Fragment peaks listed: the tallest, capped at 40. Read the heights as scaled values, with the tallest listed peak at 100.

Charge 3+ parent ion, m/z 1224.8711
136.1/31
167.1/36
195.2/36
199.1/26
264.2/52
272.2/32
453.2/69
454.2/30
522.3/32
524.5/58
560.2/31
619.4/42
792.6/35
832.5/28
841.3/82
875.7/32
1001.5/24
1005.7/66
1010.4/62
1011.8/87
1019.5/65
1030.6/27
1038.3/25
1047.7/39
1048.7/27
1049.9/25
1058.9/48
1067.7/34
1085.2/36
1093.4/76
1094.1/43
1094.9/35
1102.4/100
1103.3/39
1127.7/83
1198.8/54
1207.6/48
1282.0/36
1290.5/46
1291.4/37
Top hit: no reliable match
Neutral mass: 3671.591 Da

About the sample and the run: The sample material stems from Mus musculus. Spectra were acquired on Orbitrap Fusion Lumos. Fragments were measured at unit resolution, so match them within 0.5 m/z.